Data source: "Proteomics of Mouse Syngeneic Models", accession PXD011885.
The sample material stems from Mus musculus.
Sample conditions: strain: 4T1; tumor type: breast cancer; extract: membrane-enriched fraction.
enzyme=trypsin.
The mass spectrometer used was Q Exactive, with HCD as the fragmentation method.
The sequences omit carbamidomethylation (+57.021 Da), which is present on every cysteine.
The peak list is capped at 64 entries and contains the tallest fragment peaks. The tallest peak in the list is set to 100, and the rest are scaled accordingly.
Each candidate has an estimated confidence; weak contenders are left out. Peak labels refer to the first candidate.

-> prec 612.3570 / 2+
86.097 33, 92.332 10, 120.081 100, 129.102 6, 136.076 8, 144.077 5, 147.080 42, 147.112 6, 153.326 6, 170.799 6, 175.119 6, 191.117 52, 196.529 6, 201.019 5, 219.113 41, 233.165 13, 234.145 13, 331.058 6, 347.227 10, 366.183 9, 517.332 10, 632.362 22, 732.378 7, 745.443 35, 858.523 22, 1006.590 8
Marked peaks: 86.097 -> immonium L/I | 120.081 -> immonium F | 129.102 -> y1-H2O | 147.112 -> y1 | 191.117 -> a2 | 219.113 -> b2 | 234.145 -> y2 | 347.227 -> y3 | 366.183 -> b3 | 517.332 -> y5 | 632.362 -> y6 | 745.443 -> y7 | 858.523 -> y8
Top candidate: AFFLLDGILSK, firm
Bond coverage: 8 of 10
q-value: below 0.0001
Organism: Mus musculus